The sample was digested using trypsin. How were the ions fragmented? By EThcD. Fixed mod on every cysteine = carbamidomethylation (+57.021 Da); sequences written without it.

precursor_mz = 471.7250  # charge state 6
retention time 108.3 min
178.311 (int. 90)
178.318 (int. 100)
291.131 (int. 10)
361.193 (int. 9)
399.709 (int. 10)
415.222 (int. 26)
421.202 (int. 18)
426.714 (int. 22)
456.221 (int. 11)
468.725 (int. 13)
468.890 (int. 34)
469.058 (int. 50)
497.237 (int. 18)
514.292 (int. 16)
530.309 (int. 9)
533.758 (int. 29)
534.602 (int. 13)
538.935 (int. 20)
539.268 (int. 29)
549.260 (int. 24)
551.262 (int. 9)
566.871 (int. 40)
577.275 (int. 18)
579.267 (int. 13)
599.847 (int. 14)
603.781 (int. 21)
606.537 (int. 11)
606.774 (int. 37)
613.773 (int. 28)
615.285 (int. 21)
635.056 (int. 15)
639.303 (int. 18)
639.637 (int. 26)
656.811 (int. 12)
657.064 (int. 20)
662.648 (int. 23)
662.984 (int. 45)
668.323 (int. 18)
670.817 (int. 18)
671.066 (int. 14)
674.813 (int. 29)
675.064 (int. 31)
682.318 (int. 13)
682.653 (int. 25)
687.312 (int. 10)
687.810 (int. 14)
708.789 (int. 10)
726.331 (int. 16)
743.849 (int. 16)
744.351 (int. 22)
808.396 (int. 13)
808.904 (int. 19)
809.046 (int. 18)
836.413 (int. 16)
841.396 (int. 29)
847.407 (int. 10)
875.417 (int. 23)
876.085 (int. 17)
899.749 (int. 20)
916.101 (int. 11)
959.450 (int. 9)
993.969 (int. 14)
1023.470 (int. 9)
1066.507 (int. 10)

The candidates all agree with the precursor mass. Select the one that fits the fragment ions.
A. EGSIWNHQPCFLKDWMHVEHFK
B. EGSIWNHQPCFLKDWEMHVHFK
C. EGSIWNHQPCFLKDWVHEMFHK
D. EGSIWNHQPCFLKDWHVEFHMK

B, sequence EGSIWNHQPCFLKDWEMHVHFK. For the b, y, c and z ions, the match counts are 18 for A, 22 for B, 18 for C and 17 for D.

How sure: 99%
Ions assigned:
m/z 469.06: parent-NH3⁶⁺+i
m/z 662.98: z15³⁺+i
m/z 606.77: z9²⁺
m/z 468.89: parent-NH3⁶⁺
m/z 841.40: c7
m/z 533.76: c9²⁺
m/z 539.27: c13³⁺+i
m/z 613.77: c10²⁺
m/z 415.22: z3
m/z 639.64: c15³⁺+i
m/z 682.65: c16³⁺+i
m/z 549.26: z8²⁺
m/z 662.65: z15³⁺
m/z 744.35: c12²⁺+i
m/z 538.94: c13³⁺
m/z 808.90: y12²⁺
m/z 577.28: c14³⁺
m/z 639.30: c15³⁺
m/z 670.82: z10²⁺
m/z 421.20: c7²⁺
m/z 743.85: c12²⁺
m/z 514.29: z4
m/z 726.33: b12-H2O²⁺
m/z 468.73: parent-H2O⁶⁺
m/z 682.32: c16³⁺
m/z 456.22: z7²⁺
m/z 687.31: b6
m/z 291.13: c3
m/z 1066.51: c9
m/z 399.71: y6²⁺
m/z 530.31: y4